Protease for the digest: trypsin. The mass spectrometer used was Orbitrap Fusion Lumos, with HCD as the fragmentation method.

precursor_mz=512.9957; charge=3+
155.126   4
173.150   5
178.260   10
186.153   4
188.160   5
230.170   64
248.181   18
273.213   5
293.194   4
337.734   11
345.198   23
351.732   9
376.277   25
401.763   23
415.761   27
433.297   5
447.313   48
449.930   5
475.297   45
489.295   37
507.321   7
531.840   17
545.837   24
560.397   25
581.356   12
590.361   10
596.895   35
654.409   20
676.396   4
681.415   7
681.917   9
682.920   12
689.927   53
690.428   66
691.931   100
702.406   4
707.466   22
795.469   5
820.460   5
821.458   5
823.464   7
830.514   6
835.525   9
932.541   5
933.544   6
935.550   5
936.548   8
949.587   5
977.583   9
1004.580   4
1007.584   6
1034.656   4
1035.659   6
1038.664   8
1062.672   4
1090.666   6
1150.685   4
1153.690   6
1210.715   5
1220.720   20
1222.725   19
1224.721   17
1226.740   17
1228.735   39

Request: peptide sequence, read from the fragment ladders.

The precursor ion (m/z 512.9957, charge 3+) has a neutral mass of 1535.965 Da.

y series | from C-terminus | start H2O + H+ (19.018):
y1 376.277: +357.259 = K(+229.16)
y2 447.313: +71.036 = A
y3 560.397: +113.084 = L/I
y4 707.466: +147.069 = F
y5 835.525: +128.059 = Q
Interval from the last y ion to the full peptide (MH+): 701.45 = possibly D + K(+229.16), after taking off the terminal +229.16

b series, reading in from the N-terminus, initial value a proton (1.007):
b1 345.198: +344.191 = D with the terminal +229.16
b3 830.514: +485.316 = possibly K(+229.16) + Q
b4 977.583: +147.069 = F
b5 1090.666: +113.083 = L/I
Gap between the last b ion and the whole peptide (MH+, less water): 428.30 = possibly A + K(+229.16)

Joining the ladders at b 345.198 and y 835.525: 357.26 = K(+229.16)

Result: [TMT6plex]-DK[TMT6plex]QFIAK[TMT6plex], 1535.964 Da (calculated). Note that the steps do not separate L from I.

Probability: 99%
Assigned peaks: 230.17 is intact tag, 447.31 is y2, 489.30 is b4++, 596.90 is y6++, 415.76 is b3++, 376.28 is y1, 560.40 is y3, 545.84 is b5++, 345.20 is b1, 707.47 is y4, 581.36 is b6++, 351.73 is b2++, 977.58 is b4, 835.53 is y5, 507.32 is prec-NH3+++, 830.51 is b3, 1090.67 is b5, 949.59 is a4, 1062.67 is a5